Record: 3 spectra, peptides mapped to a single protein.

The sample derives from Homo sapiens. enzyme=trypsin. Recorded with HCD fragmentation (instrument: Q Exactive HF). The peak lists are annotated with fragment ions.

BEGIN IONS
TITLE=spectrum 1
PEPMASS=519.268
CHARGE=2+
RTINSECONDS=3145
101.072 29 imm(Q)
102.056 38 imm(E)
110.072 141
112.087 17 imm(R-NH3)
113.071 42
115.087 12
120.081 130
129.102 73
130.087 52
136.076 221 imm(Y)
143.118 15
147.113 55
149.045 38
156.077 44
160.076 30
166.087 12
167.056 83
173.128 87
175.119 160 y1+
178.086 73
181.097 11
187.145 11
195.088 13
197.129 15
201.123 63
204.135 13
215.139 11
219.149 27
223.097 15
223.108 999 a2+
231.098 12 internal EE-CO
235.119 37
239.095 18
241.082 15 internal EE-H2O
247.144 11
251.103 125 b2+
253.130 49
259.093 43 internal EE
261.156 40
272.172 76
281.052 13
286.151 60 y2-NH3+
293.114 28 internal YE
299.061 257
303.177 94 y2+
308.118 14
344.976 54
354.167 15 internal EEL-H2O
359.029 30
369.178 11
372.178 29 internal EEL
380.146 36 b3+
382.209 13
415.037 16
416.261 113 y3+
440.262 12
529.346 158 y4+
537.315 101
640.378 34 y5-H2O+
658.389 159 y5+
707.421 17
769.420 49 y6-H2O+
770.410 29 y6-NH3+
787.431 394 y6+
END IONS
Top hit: SYEELLQR [near certain, 99%]

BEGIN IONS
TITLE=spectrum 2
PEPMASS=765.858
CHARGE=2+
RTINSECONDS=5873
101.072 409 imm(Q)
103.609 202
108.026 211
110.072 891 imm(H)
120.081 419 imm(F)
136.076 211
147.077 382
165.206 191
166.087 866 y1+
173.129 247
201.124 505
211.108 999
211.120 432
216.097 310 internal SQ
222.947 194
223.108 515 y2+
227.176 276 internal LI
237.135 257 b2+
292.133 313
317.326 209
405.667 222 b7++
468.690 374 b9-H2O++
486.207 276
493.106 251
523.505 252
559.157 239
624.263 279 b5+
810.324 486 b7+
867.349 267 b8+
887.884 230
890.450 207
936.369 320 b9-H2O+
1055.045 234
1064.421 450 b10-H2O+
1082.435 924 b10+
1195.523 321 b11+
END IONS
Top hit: VHEEEDAGSQLIGF [near certain, 99%]

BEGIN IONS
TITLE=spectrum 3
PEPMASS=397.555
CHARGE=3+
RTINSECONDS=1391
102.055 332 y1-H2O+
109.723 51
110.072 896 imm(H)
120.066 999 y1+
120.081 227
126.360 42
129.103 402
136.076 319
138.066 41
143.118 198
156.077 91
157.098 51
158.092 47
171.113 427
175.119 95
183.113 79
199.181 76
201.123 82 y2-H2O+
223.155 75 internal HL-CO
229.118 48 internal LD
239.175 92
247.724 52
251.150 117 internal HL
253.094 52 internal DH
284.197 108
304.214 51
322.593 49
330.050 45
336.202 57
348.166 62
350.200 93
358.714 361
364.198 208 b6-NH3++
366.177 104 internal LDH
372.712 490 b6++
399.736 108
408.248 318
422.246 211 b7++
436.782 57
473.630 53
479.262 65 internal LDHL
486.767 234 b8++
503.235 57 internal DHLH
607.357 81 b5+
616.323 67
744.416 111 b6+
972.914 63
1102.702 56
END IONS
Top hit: KLDHLHVEVT [near certain, 99%]

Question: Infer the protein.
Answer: Inter-alpha-trypsin inhibitor heavy chain H5 (ITIH5, Q86UX2).

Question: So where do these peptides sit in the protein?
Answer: SYEELLQR (158-165), VHEEEDAGSQLIGF (461-474), KLDHLHVEVT (522-531).

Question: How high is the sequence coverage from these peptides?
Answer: 32/942 residues (3%).